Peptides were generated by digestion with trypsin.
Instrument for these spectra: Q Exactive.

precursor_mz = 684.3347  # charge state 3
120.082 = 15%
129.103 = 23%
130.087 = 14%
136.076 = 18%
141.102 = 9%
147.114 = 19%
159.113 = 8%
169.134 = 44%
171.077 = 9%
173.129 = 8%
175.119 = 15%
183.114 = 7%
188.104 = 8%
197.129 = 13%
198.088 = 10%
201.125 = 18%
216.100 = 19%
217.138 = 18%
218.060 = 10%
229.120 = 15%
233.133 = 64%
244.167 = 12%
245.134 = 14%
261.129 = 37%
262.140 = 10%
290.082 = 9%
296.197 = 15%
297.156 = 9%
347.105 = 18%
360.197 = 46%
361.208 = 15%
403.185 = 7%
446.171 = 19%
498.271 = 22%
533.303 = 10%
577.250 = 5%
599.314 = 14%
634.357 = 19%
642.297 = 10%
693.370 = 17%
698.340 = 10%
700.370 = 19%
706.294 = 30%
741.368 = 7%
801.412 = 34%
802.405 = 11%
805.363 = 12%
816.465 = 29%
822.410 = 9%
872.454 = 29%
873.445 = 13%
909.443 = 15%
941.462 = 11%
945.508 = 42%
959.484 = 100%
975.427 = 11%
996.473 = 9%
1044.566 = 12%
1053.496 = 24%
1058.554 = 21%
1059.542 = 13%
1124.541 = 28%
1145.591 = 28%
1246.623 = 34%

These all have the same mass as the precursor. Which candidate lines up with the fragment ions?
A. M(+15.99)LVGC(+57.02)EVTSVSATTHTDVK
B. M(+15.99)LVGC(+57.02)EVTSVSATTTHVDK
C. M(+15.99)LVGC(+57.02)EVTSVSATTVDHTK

It is B, M(+15.99)LVGC(+57.02)EVTSVSATTTHVDK. Matches (b and y ions) = 15 for A, 17 for B and 14 for C.

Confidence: firm
Identified fragments:
129.103,y1-H2O
130.087,y1-NH3
147.114,y1
173.129,int. VT-CO
183.114,int. VT-H2O
197.129,b2-CH4SO
201.125,int. VT
218.060,int. GC(+57.02)
229.120,int. EV
233.133,a2
261.129,b2
262.140,y2
290.082,int. C(+57.02)E
296.197,b3-CH4SO
347.105,int. GC(+57.02)E
360.197,b3
361.208,y3
446.171,int. VGC(+57.02)E
498.271,y4
577.250,b5
599.314,y5
642.297,b6-CH4SO
700.370,y6
706.294,b6
741.368,b7-CH4SO
801.412,y7
805.363,b7
872.454,y8
941.462,y9-H2O
959.484,y9
975.427,b9-H2O
1058.554,y10
1145.591,y11
1246.623,y12